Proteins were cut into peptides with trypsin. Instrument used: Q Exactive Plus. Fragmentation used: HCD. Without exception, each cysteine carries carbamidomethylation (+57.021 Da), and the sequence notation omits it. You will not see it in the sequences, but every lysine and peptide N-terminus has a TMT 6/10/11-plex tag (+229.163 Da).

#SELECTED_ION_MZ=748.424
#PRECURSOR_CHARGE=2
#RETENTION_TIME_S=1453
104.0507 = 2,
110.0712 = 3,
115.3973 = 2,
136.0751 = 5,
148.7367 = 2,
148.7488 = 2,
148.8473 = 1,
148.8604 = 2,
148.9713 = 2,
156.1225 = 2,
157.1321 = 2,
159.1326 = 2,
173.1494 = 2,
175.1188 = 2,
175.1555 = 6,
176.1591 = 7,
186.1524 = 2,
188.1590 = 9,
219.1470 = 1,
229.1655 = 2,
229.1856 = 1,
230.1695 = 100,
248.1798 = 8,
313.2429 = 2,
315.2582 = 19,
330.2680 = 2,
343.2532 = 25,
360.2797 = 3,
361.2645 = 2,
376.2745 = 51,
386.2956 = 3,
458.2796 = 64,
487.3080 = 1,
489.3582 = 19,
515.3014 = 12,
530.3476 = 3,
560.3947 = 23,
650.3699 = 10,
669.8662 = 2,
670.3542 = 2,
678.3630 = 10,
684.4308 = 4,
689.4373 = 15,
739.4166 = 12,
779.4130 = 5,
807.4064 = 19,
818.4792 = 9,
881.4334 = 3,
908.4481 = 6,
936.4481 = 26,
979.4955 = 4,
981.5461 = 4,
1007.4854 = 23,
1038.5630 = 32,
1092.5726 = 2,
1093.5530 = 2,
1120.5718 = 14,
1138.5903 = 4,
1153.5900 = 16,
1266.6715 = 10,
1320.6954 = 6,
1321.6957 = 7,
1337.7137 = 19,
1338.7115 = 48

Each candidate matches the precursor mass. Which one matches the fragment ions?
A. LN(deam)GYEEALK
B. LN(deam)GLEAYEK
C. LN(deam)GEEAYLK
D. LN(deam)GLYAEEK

Answer: A
Count of matched b and y ions: 16 for A, 9 for B, 10 for C and 8 for D.

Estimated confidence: 0.99
Fragment ions: 136.0751 immonium Y, 230.1695 intact tag, 315.2582 a1, 343.2532 b1, 376.2745 y1, 458.2796 b2, 487.3080 a3, 489.3582 y2, 515.3014 b3, 560.3947 y3, 650.3699 a4, 678.3630 b4, 689.4373 y4, 739.4166 p-H2O++, 779.4130 a5, 807.4064 b5, 818.4792 y5, 908.4481 a6, 936.4481 b6, 979.4955 a7, 981.5461 y6, 1007.4854 b7, 1038.5630 y7, 1092.5726 a8, 1120.5718 b8, 1153.5900 y8